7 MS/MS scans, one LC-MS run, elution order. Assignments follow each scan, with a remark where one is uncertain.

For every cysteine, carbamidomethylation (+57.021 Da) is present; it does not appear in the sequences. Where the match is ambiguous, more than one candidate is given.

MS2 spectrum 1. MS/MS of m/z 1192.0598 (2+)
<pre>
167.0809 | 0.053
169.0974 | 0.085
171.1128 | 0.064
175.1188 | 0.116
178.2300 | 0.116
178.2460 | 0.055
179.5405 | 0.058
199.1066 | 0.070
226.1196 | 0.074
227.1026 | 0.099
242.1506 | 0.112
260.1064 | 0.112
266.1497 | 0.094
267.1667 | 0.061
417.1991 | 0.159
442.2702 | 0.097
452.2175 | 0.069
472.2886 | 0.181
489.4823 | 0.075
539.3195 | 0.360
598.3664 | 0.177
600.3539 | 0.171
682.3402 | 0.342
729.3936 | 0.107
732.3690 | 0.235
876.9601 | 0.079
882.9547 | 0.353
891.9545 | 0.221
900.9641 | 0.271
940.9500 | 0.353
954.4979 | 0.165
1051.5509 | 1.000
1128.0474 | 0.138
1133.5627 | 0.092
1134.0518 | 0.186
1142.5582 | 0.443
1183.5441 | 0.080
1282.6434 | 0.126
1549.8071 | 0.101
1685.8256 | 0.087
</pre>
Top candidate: VCVGS(+79.97)PPGPGLGSSPPGAEGAPSLR 0.85
Chemical formula: C98H160N29O36PS | Residues the ladder does not order: V1-C2, V3-S5, P6-G8, P9-L11, G12-S14, P16-A18, G20-A21, P22-L24
Annotated peaks: 169.0974 (int. AP) | 171.1128 (int. GL) | 175.1188 (y1) | 226.1196 (int. PGA) | 260.1064 (b2) | 452.2175 (int. PPGAE) | 472.2886 (y4) | 600.3539 (y6) | 729.3936 (y7) | 891.9545 (y20-H2O 2+) | 900.9641 (y20 2+) | 954.4979 (y10) | 1051.5509 (y11) | 1183.5441 (precursor-NH3 2+) | 1282.6434 (y14) | 1549.8071 (y17) | 1685.8256 (b19-H3PO4)

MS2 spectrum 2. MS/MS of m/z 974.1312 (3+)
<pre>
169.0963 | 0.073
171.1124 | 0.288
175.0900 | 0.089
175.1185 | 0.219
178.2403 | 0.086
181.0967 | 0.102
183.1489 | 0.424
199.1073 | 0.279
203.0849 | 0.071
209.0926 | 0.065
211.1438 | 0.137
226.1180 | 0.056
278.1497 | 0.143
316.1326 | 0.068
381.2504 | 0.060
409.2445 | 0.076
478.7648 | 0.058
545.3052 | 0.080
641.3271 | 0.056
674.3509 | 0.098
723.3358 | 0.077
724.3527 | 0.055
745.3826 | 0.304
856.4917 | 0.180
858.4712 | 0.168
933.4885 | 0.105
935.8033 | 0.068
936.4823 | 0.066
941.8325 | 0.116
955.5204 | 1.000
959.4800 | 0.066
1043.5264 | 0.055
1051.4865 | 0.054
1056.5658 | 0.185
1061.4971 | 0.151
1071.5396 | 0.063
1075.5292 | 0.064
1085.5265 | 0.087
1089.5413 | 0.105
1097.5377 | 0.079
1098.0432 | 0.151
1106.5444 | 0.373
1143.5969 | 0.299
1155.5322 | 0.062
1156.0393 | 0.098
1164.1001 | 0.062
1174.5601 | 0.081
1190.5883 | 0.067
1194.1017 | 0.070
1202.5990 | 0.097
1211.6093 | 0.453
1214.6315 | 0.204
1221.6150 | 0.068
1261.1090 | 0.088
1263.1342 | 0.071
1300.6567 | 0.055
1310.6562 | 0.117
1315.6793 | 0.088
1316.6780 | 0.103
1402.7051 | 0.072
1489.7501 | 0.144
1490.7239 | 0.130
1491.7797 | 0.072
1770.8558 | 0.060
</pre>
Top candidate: MAPTPIPTRS(+79.97)PSDSSTASTPIAEQIER 0.70; MAPTPIPTRSPS(+79.97)DSSTASTPIAEQIER 0.15; MAPTPIPT(+79.97)RSPSDSSTASTPIAEQIER 0.05
The fragments leave the site open.
Annotated peaks (top candidate): 169.0963 (int. AP) | 171.1124 (int. PT-CO) | 175.0900 (a2) | 175.1185 (y1) | 181.0967 (int. PT-H2O) | 183.1489 (int. PI-CO) | 199.1073 (int. PT) | 203.0849 (b2) | 211.1438 (int. PI) | 409.2445 (int. PTPI) | 545.3052 (y4) | 674.3509 (y5) | 745.3826 (y6) | 858.4712 (y7) | 955.5204 (y8) | 1056.5658 (y9) | 1106.5444 (y21-H3PO4 2+) | 1143.5969 (y10) | 1155.5322 (y21 2+) | 1156.0393 (y21 2+ M+1) | 1211.6093 (y23-H3PO4 2+) | 1214.6315 (y11) | 1310.6562 (y25-H3PO4 2+) | 1315.6793 (y12) | 1316.6780 (y12 M+1) | 1402.7051 (y13) | 1489.7501 (y14) | 1770.8558 (y17-H2O)

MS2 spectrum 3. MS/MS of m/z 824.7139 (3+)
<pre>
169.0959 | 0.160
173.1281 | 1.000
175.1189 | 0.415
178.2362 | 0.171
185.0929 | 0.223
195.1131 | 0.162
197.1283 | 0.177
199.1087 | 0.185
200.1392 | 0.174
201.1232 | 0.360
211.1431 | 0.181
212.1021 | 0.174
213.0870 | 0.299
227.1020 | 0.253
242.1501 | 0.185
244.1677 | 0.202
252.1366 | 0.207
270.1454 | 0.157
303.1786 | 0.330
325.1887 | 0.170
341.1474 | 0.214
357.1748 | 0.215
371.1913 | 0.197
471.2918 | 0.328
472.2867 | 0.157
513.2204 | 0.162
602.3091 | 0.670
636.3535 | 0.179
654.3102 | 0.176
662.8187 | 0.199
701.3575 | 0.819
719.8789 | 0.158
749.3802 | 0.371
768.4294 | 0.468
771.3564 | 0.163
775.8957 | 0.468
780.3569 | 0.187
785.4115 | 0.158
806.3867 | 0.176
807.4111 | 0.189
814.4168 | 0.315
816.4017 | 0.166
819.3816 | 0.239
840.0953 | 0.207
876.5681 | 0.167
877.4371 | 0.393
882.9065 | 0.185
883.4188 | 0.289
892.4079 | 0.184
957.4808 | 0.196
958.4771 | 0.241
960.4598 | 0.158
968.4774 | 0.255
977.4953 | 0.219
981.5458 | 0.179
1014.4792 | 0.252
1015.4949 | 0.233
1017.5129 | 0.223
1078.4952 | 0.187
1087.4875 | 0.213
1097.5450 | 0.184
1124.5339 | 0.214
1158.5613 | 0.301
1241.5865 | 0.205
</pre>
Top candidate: SICTLQITDTT(+79.97)GSHQFPAMQR 0.45; SICT(+79.97)LQITDTTGSHQFPAMQR 0.15; SICTLQITDTTGS(+79.97)HQFPAMQR 0.10; SICTLQIT(+79.97)DTTGSHQFPAMQR 0.10
The fragments leave the site open.
Annotated peaks (top candidate): 173.1281 (a2) | 175.1189 (y1) | 201.1232 (b2) | 303.1786 (y2) | 602.3091 (y5) | 749.3802 (y6) | 877.4371 (y7) | 1014.4792 (y8) | 1015.4949 (b9-NH3) | 1158.5613 (y10) | 1241.5865 (y11-H3PO4)

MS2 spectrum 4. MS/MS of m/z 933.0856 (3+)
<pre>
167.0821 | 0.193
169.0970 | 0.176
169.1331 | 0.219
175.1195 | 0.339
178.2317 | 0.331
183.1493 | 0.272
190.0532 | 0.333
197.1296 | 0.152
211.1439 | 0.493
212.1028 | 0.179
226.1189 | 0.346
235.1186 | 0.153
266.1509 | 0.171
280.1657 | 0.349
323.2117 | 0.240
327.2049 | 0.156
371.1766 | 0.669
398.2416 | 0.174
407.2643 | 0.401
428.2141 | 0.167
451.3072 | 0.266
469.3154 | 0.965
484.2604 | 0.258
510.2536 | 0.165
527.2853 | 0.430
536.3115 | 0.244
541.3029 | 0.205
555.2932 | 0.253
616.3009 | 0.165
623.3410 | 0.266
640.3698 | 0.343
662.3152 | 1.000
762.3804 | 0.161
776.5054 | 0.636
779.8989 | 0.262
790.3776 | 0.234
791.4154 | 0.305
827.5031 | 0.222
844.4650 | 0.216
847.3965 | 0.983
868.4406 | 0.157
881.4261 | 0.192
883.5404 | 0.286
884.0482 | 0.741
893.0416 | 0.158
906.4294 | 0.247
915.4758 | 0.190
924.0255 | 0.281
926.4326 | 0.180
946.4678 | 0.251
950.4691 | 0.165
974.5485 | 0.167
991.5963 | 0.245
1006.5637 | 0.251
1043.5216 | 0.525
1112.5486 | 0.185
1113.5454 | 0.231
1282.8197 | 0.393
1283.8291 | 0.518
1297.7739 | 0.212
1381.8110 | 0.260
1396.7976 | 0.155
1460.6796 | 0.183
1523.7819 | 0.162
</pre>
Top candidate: IPIVAQNSEEES(+79.97)PLS(+79.97)PVGQPMGMAR 0.75; IPIVAQNS(+79.97)EEESPLS(+79.97)PVGQPMGMAR 0.10
The fragments leave the site open.
Annotated peaks (top candidate): 175.1195 (y1) | 183.1493 (a2) | 211.1439 (b2) | 662.3152 (y6) | 790.3776 (y7) | 847.3965 (y8) | 946.4678 (y9) | 1043.5216 (y10) | 1112.5486 (y11-H3PO4) | 1113.5454 (y11-H3PO4 M+1)

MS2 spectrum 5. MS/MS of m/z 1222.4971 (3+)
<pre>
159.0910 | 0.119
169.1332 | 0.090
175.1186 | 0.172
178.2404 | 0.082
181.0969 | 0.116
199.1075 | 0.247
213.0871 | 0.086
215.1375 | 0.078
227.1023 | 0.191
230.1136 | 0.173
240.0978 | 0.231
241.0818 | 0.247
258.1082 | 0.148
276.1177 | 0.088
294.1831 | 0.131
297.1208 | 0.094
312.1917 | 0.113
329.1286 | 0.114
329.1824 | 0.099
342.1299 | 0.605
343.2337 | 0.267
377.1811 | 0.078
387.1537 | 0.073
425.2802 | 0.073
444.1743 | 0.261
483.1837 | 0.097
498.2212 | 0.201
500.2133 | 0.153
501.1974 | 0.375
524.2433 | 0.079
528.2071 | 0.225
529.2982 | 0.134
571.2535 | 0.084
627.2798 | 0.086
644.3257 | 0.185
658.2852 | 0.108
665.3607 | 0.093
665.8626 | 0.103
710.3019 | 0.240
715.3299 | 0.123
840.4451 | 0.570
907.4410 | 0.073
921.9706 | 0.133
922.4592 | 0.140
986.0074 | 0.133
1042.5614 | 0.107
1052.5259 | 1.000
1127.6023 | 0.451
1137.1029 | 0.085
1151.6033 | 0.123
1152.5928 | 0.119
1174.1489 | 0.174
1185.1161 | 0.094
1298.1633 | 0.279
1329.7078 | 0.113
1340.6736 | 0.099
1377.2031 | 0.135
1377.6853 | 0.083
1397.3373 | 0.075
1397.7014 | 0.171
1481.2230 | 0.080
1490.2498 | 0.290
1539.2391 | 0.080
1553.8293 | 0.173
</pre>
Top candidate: TDPACLET(+79.97)GQDSEDDSGEPEDWVPDPVDADPVK 0.25; TDPACLETGQDS(+79.97)EDDSGEPEDWVPDPVDADPVK 0.15; TDPACLETGQDSEDDS(+79.97)GEPEDWVPDPVDADPVK 0.10; T(+79.97)DPACLETGQDSEDDSGEPEDWVPDPVDADPVK 0.05
The fragments leave the site open.
Annotated peaks (top candidate): 159.0910 (imm W) | 329.1286 (int. PAC) | 342.1299 (int. PED) | 343.2337 (y3) | 498.2212 (int. PVDAD) | 528.2071 (int. PEDW) | 529.2982 (y5) | 571.2535 (int. PACLE) | 627.2798 (int. PEDWV) | 644.3257 (y6) | 658.2852 (b6) | 840.4451 (y8) | 1052.5259 (y10) | 1151.6033 (y11)

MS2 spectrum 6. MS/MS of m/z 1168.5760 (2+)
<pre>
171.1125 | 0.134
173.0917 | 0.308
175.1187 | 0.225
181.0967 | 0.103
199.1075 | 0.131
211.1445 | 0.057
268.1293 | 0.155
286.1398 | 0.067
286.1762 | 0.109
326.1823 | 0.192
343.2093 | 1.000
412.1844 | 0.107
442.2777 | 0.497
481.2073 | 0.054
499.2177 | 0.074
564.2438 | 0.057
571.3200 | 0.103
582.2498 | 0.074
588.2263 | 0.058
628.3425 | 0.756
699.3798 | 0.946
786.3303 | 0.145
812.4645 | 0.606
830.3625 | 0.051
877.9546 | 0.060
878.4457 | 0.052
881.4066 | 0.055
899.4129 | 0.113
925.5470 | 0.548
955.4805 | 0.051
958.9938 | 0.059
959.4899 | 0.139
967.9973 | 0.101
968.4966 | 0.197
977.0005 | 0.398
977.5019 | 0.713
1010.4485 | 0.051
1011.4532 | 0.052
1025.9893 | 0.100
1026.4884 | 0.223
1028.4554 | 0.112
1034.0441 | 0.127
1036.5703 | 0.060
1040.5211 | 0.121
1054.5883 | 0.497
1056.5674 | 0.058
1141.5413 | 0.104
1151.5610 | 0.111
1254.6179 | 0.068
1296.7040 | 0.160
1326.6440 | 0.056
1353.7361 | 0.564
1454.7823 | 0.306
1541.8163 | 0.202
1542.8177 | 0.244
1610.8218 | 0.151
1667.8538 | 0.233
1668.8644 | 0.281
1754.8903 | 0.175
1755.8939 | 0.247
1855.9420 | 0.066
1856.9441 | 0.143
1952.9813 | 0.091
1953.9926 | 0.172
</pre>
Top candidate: TALPTSGS(+79.97)STGELELLAGEVPAR 0.90; TALPTS(+79.97)GSSTGELELLAGEVPAR 0.05
The fragments leave the site open.
Chemical formula: C96H163N26O39P | Residues the ladder does not order: T1-A2, P4-S8, E12-L13, A17-E19, P21-A22
Annotated peaks (top candidate): 171.1125 (int. PT-CO) | 173.0917 (b2) | 175.1187 (y1) | 181.0967 (int. PT-H2O) | 199.1075 (int. PT) | 211.1445 (int. LP) | 268.1293 (int. PTS-H2O) | 286.1398 (int. PTS) | 286.1762 (b3) | 326.1823 (y3-NH3) | 343.2093 (y3) | 442.2777 (y4) | 699.3798 (y7) | 812.4645 (y8) | 877.9546 (y18-H3PO4 2+) | 925.5470 (y9) | 977.0005 (y20-H3PO4 2+) | 977.5019 (y20-H3PO4 2+ M+1) | 1025.9893 (y20 2+) | 1026.4884 (y20 2+ M+1) | 1036.5703 (y10-H2O) | 1054.5883 (y10) | 1296.7040 (y12) | 1353.7361 (y13) | 1454.7823 (y14) | 1541.8163 (y15) | 1542.8177 (y15 M+1) | 1610.8218 (b17-H3PO4) | 1667.8538 (b18-H3PO4) | 1668.8644 (b18-H3PO4 M+1) | 1754.8903 (y18-H3PO4) | 1755.8939 (y18-H3PO4 M+1) | 1855.9420 (y19-H3PO4) | 1856.9441 (y19-H3PO4 M+1) | 1952.9813 (y20-H3PO4) | 1953.9926 (y20-H3PO4 M+1)

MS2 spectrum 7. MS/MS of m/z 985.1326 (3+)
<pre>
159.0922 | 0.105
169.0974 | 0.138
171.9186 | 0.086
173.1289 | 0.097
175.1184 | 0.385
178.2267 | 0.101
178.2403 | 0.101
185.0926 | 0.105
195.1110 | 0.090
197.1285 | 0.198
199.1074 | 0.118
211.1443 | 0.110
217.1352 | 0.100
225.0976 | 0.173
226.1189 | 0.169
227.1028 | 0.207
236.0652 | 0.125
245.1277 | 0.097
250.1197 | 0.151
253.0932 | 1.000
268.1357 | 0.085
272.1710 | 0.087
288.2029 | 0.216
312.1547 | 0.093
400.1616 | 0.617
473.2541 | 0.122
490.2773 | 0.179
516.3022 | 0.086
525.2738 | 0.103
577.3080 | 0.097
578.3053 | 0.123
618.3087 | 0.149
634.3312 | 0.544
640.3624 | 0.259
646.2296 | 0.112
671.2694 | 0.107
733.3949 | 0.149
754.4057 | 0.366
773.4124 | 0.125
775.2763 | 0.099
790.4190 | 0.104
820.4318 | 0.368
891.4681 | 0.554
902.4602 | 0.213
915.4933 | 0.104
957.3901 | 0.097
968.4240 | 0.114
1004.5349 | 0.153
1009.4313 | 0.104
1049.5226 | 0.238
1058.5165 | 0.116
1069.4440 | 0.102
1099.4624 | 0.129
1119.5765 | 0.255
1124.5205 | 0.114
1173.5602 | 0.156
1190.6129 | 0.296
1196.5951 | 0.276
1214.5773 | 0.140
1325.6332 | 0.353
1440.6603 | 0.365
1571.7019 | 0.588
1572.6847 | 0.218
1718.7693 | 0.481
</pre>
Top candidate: S(+79.97)KTDLLNPEEAEDQLADIASVGSPFAR 0.75; SKT(+79.97)DLLNPEEAEDQLADIASVGSPFAR 0.15
The fragments leave the site open.
Annotated peaks (top candidate): 175.1184 (y1) | 473.2541 (y4-NH3) | 490.2773 (y4) | 577.3080 (y5) | 634.3312 (y6) | 640.3624 (b6-H3PO4) | 733.3949 (y7) | 754.4057 (b7-H3PO4) | 820.4318 (y8) | 891.4681 (y9) | 1119.5765 (y11) | 1190.6129 (y12)
Probable second peptide in the scan: DHFMDEFFEQVEEIR (2+), giving 253.0932 (b2) | 288.2029 (y2) | 400.1616 (b3) | 646.2296 (b5) | 773.4124 (y6) | 902.4602 (y7) | 1049.5226 (y8) | 1196.5951 (y9) | 1325.6332 (y10) | 1440.6603 (y11) | 1571.7019 (y12) | 1718.7693 (y13)

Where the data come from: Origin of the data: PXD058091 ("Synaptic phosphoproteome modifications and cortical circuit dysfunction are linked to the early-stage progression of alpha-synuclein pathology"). The biological source of the sample is Mus musculus. Enzyme: trypsin. Fragmentation: HCD; instrument: Orbitrap Fusion Lumos.